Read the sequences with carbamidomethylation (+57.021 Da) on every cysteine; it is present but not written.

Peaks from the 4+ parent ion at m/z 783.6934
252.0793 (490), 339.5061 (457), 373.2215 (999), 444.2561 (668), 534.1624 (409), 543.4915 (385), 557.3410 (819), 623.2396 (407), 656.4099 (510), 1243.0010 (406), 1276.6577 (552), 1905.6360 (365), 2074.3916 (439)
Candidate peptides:
#1 TATFAISILQQLEIEFKETQALVLAPTR (confidence 60%)
Precursor neutral mass: 3130.744 Da
Labelled peaks:
  373.2215 y3
  444.2561 y4
  557.3410 y5
  656.4099 y6

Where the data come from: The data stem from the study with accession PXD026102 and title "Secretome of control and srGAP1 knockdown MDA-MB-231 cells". The sample under study is from Homo sapiens. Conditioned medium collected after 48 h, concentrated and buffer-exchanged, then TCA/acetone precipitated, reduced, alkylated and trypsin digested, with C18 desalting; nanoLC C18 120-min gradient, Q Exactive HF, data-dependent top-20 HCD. Conditions of this sample: strain: MDA-MB-231; material: conditioned medium (secretome); health: breast cancer; time: 48 h conditioning. Cleaved with trypsin. Spectra were acquired on Q Exactive HF.